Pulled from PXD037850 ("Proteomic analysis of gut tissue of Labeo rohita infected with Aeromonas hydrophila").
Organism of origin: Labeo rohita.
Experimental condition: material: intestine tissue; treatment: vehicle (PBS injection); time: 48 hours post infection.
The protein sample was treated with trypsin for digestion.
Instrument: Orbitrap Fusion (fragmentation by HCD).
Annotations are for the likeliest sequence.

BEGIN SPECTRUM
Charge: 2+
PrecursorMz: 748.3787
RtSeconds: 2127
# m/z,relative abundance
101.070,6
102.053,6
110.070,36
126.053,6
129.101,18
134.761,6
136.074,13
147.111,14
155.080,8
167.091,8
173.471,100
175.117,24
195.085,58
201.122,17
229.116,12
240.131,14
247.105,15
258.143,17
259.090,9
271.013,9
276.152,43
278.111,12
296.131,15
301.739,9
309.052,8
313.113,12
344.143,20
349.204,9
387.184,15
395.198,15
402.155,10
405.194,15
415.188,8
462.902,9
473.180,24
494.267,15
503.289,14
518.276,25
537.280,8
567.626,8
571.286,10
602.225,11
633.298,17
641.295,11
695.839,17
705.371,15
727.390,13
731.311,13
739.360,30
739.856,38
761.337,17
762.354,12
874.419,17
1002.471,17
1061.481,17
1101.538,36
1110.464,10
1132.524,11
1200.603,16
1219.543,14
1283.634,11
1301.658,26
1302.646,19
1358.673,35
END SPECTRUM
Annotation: y1 +R 175.117; y6 761.337; y7 +L 874.419; y8 +Q 1002.471; y9 +V 1101.538; y10 +V 1200.603; y11 +T 1301.658; y12 +G 1358.673; b2 +HG 195.085; b3 +T 296.131; b4 +V 395.198; b5 +V 494.267; y11-H2O 1283.634; a2 167.091; precursor-H2O 2+ 739.360; precursor-NH3 2+ 739.856; GTV-H2O internal 240.131; GTV internal 258.143; immonium Q 101.070; immonium E 102.053; immonium H 110.070
Proposed peptide: HGTVVQLQEEAER
Match probability: 99%
Molecular formula: C62H102N20O23; Calculated mass: 1494.7427 Da; Bond coverage: 8 of 12; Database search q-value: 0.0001